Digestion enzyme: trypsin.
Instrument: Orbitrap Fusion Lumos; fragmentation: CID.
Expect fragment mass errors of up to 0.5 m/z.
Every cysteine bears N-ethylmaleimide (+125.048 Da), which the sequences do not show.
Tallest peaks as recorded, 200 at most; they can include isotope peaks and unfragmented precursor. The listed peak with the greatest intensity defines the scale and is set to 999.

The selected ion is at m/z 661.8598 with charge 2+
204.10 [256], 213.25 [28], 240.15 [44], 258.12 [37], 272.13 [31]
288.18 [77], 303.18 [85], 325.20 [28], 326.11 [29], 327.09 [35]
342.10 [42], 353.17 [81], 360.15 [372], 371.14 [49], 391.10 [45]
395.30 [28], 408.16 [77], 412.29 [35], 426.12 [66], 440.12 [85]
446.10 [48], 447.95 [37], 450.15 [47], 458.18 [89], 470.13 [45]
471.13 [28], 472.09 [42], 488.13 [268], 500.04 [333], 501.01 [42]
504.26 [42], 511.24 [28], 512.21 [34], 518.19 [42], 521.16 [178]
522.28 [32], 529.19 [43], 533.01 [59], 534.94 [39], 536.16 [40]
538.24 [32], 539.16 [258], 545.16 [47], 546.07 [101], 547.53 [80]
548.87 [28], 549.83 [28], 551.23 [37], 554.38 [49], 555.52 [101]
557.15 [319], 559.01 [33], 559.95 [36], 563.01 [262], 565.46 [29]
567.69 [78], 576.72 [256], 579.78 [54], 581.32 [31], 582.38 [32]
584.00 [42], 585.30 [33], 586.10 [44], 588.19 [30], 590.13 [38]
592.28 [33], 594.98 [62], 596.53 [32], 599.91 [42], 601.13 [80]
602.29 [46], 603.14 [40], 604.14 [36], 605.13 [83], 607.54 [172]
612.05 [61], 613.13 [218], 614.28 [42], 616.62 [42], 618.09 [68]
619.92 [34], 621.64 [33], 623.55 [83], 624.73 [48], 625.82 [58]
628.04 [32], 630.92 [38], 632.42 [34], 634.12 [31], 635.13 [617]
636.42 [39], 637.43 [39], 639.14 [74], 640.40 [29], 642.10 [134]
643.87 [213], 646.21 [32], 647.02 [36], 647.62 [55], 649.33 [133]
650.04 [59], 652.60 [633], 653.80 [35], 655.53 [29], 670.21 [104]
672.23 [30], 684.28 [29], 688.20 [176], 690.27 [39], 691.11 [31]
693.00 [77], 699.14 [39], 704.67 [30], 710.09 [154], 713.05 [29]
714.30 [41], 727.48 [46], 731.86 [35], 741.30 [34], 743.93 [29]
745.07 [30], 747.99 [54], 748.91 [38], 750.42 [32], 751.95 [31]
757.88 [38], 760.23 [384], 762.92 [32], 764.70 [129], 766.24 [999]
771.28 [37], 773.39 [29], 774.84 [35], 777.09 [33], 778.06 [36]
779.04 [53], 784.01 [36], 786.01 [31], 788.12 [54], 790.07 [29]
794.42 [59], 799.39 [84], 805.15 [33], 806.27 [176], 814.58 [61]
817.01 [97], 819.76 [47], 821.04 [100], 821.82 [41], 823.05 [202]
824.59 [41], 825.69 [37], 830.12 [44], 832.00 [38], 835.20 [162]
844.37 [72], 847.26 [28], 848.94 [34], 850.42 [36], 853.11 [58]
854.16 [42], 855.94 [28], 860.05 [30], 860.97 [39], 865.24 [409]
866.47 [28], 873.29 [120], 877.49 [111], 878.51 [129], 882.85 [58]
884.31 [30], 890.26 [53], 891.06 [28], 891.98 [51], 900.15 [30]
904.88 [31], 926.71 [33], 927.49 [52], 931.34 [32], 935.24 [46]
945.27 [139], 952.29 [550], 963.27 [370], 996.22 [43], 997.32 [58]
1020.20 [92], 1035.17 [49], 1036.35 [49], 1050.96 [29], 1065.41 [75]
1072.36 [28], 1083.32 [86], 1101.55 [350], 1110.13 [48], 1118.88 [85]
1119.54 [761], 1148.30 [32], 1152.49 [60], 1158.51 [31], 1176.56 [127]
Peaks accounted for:
m/z 204.10: y(2) +GK
m/z 303.18: y(3) +V
m/z 360.15: y(4) +G
m/z 488.13: y(5) +Q
m/z 635.13: y(6) +F
m/z 766.24: y(7) +M
m/z 865.24: y(8) +V
m/z 952.29: y(9) +S
m/z 1065.41: y(10) +L
m/z 1152.49: y(11) +S
m/z 576.72: y(11)^2+
m/z 371.14: b(4)
m/z 458.18: b(5) +S
m/z 557.15: b(6) +V
m/z 688.20: b(7) +M
m/z 835.20: b(8) +F
m/z 963.27: b(9) +Q
m/z 1020.20: b(10) +G
m/z 1119.54: b(11) +V
m/z 1176.56: b(12) +G
m/z 353.17: b(4)-18
m/z 440.12: b(5)-18
m/z 539.16: b(6)-18
m/z 670.21: b(7)-18
m/z 945.27: b(9)-18
m/z 1101.55: b(11)-18
m/z 652.60: parent-18^2+
Best match: GLSLSVMFQGVGK, confident, 99%
Mods: none; Calculated mass: 1321.7064 Da; Precursor mass error: -1.0 ppm; Bond coverage: 11 of 12; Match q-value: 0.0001; Observed mass: 1321.705 Da